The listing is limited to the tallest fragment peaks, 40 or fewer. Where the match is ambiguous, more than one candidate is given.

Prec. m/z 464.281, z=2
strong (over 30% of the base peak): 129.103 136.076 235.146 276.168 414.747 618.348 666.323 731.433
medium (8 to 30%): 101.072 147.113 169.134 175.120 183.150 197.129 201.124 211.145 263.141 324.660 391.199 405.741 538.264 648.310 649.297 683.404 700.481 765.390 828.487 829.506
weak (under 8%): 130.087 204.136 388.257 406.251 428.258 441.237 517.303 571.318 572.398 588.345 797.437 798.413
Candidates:
  VPLTELQK 0.99
Modifications: none; Calculated monoisotopic mass: 926.5437 Da; Matched intensity: 35%; Cleavages seen: 6 of 7; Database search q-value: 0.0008; Species: Acididesulfobacillus acetoxydans; Stretches of unproven order: L6-Q7
Fragment matches:
ion	m/z
imm Q	101.072
y1-H2O	129.103
y1-NH3	130.087
y1	147.113
a2	169.134
b2	197.129
y3	388.257
y7-H2O^2	405.741
y7^2	414.747
int PLTE	441.237
y4	517.303
y5	618.348
y6	731.433
y7	828.487
Probable second peptide in the scan: YVQFDTR/2 at m/z 464.73, with y1 175.120, b2 263.141, y2 276.168, b3 391.199, y4 538.264, y5 666.323, y6 765.390

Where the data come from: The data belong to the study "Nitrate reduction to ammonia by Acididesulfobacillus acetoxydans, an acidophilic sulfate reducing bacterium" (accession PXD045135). Material from Acididesulfobacillus acetoxydans was analysed. Digestion protease: trypsin. Mass spectrometer Orbitrap Exploris 480, fragmentation HCD.